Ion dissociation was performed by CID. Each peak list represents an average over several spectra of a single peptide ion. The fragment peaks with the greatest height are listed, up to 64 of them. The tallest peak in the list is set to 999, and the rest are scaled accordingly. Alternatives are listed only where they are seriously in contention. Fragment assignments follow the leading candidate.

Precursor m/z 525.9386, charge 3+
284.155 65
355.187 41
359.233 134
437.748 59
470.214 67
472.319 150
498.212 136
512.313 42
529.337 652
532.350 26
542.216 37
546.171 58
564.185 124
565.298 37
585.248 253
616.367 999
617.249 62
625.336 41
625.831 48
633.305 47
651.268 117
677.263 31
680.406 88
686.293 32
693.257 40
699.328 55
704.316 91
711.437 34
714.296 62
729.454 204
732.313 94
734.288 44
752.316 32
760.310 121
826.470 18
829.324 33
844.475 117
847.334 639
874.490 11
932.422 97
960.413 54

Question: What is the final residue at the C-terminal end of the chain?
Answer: R (arginine).

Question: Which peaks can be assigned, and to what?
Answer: y3 at 359.233, y4 at 472.319, y5 at 529.337, y6 at 616.367, y7 at 729.454, y8 at 844.475, b3 at 284.155, b4 at 355.187, b5 at 470.214, b6 at 585.248, b7 at 732.313, b8 at 847.334, b9 at 960.413, y5-NH3 at 512.313, y7-H2O at 711.437, y8-H2O at 826.470, b7-H2O at 714.296, b8-H2O at 829.324, a7 at 704.316, a9 at 932.422, internal PVADD at 498.212

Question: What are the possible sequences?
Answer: SPVADDFDLSGLALR
P(correct): 99%
Close rivals: nothing close